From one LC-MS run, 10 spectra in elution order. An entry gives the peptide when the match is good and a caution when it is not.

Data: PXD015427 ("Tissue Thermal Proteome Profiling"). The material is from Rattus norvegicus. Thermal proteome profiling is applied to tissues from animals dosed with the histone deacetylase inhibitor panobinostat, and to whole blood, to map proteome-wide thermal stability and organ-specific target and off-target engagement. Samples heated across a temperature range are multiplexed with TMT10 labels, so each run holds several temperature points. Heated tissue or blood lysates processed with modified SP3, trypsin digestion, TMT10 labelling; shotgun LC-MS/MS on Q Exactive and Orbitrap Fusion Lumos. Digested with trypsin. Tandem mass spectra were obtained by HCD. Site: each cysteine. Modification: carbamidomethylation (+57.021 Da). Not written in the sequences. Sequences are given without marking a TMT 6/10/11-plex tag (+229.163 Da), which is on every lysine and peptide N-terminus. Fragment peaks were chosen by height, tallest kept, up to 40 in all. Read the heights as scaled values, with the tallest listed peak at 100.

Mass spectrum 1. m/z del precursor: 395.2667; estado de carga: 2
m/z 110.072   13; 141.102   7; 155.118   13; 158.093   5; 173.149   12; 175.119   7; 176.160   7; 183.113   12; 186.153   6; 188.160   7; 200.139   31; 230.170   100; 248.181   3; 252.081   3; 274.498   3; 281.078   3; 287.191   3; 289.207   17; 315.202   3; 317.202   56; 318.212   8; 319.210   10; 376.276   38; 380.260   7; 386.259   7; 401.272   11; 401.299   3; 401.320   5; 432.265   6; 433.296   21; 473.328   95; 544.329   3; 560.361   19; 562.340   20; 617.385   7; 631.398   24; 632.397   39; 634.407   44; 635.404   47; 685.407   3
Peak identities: -
Best candidate: no peptide assigned

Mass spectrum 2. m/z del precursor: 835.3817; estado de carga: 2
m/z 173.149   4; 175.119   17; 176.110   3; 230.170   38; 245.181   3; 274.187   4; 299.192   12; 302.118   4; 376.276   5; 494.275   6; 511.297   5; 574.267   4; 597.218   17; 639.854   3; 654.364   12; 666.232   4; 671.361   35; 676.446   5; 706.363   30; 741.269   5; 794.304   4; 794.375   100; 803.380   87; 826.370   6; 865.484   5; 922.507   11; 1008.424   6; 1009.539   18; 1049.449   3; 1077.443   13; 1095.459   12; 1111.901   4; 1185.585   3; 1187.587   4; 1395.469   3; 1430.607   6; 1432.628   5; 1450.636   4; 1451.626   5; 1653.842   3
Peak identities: -
Best candidate: unknown

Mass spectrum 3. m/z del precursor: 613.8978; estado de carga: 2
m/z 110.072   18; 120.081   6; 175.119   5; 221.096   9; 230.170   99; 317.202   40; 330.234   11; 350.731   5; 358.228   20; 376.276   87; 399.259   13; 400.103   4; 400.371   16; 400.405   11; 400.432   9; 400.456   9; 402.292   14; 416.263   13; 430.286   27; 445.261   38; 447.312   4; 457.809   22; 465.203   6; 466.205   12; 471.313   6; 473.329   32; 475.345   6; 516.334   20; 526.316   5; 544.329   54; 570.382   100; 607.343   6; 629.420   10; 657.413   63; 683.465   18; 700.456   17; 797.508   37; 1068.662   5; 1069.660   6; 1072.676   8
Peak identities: {"376.276": "y1", "473.329": "y2", "570.382": "y3", "683.465": "y4", "358.228": "b1", "445.261": "b2", "544.329": "b3", "657.413": "b4", "526.316": "b3-H2O", "330.234": "a1", "516.334": "a3", "629.420": "a4", "230.170": "cleaved tag"}
Best candidate: QSVLPPK 90%
Calculated mass: 1225.7800 Da
Bonds covered: 6 of 6

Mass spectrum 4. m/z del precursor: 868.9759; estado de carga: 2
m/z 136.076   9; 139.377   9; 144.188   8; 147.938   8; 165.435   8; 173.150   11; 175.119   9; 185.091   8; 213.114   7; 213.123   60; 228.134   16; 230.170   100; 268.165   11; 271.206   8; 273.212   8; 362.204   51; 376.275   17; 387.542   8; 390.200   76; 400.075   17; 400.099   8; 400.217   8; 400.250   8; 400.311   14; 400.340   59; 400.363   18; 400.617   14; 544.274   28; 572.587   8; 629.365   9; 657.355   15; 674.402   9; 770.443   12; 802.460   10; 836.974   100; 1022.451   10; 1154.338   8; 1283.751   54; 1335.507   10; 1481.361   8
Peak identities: -
Best candidate: unassigned

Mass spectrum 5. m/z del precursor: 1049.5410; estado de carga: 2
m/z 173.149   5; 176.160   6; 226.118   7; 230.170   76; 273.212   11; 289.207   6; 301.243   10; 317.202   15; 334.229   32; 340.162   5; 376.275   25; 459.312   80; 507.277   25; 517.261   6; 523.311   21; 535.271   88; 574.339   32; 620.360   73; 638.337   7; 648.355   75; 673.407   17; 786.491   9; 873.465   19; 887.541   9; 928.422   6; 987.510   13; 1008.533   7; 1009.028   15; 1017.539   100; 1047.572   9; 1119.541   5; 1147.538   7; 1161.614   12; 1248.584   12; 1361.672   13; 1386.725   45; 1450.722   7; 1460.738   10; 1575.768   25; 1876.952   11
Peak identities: -
Best candidate: unidentified

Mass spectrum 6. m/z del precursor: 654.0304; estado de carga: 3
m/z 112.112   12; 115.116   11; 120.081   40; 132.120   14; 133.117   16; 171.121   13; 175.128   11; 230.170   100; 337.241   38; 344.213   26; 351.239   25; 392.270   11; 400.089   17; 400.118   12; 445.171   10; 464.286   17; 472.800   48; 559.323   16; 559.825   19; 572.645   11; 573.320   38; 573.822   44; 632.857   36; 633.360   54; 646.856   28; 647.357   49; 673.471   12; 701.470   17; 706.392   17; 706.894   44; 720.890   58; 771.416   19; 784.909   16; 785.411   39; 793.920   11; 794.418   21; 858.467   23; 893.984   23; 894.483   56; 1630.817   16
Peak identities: -
Best candidate: no confident match

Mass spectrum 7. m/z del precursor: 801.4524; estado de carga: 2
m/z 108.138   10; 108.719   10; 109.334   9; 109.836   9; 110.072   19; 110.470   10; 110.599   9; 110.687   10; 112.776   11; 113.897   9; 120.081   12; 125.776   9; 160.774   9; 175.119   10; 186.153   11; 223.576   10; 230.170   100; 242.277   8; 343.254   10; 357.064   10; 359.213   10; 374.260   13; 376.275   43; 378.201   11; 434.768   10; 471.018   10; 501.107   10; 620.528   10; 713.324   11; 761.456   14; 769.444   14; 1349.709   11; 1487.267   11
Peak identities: -
Best candidate: unknown

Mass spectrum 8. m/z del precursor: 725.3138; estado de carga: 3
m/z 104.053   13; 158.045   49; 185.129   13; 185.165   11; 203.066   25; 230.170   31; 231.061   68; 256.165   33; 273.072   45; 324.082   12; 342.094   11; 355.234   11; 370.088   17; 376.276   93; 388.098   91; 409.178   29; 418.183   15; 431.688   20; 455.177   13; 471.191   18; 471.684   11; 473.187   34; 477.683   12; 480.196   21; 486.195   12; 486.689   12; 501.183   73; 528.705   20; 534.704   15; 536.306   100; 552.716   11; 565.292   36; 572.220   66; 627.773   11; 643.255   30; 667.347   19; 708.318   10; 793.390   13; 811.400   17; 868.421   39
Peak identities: -
Best candidate: unidentified

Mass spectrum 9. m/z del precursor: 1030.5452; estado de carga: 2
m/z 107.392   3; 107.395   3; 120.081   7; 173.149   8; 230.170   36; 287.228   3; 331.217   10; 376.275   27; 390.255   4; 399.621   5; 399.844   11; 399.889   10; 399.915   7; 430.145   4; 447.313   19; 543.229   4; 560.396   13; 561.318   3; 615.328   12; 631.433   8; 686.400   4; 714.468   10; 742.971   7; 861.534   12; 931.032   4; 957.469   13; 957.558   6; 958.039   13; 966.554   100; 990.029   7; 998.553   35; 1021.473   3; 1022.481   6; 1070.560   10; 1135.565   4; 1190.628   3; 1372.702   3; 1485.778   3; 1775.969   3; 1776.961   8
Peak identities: -
Best candidate: unidentified

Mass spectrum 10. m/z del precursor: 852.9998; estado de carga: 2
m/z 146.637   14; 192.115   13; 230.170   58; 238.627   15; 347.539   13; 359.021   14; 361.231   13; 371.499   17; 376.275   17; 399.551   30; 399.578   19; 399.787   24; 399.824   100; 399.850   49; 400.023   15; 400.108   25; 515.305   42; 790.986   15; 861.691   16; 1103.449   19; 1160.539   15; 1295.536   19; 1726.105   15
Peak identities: -
Best candidate: no confident match